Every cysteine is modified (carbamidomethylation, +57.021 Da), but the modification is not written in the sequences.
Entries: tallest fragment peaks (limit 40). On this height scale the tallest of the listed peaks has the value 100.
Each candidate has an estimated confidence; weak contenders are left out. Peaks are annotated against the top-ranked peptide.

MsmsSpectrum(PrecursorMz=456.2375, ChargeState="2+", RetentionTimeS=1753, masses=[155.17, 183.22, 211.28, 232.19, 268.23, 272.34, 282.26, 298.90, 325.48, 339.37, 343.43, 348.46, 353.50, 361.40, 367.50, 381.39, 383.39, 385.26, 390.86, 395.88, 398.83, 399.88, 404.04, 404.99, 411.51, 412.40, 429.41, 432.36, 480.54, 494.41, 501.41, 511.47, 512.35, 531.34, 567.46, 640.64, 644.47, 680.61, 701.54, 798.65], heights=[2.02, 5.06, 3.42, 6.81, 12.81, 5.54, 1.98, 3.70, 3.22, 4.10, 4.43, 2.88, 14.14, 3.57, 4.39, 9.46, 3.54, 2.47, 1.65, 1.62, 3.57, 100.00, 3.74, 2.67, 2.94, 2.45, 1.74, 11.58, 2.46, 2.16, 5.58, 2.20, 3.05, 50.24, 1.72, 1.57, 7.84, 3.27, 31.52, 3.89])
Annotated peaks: 272.34 (y2) | 343.43 (y3) | 501.41 (y5) | 701.54 (y7) | 211.28 (b2) | 282.26 (b3) | 411.51 (b4) | 512.35 (b5) | 494.41 (b5-H2O) | 183.22 (a2)
Top hit: PLAETGAPR
Est. probability: 85%
Formula: C39H66N12O13 | Calculated monoisotopic mass: 910.4872 Da | Explained intensity: 19% | Protein match: ProSAAS (PCSK1N, Q9UHG2) | Taxon: Homo sapiens

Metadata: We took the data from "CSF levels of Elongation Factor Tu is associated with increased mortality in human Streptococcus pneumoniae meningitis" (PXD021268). Species: Homo sapiens. Conditions of this sample: material: cerebrospinal fluid; clinical group: pneumococcal meningitis; time: hospital admission, before antibiotics. Digested with trypsin. Measured on LTQ Orbitrap (CID). Fragment m/z values are accurate only to about 0.5.